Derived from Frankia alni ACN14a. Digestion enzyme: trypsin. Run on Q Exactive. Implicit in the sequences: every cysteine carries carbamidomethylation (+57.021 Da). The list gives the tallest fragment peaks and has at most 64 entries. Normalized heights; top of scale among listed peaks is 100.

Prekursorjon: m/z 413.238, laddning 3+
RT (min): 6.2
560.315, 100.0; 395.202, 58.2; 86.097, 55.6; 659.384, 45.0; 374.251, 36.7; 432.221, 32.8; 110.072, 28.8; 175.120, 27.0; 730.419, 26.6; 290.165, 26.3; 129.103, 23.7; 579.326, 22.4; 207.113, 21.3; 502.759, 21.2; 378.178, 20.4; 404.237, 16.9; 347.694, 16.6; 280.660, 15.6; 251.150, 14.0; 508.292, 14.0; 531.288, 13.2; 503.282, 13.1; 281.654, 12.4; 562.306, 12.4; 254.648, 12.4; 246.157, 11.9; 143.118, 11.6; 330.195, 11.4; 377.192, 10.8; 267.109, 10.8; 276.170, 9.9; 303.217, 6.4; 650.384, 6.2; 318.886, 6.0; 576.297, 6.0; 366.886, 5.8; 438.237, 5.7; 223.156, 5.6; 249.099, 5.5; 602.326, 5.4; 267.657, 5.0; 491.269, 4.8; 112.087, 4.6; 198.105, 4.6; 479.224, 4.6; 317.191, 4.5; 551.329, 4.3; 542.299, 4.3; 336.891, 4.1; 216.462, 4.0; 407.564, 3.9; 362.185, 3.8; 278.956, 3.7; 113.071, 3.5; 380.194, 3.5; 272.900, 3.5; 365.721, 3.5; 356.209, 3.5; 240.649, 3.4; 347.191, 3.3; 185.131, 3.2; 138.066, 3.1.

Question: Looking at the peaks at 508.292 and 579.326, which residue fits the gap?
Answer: The gap comes to 71.034. The residue that fits is alanine (A), residue mass 71.037.

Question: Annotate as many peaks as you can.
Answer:
86.097 → imm(L/I)
110.072 → imm(H)
112.087 → imm(R-NH3)
129.103 → y1-H2O
198.105 → b3^2
223.156 → internal HI-CO
249.099 → internal EH-H2O
251.150 → internal HI
254.648 → b4^2
267.109 → internal EH
280.660 → y5^2
281.654 → b5-NH3^2
290.165 → b5^2
303.217 → y2
330.195 → y6^2
362.185 → internal EHI-H2O
374.251 → y3
377.192 → b3-H2O
378.178 → b3-NH3
380.194 → internal EHI
395.202 → b3
407.564 → parent-NH3^3
508.292 → b4
542.299 → y5-H2O
551.329 → a5
560.315 → y5
562.306 → b5-NH3
579.326 → b5
659.384 → y6
730.419 → y7

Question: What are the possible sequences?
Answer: KEHIAVGEARK
Confidence in the match: high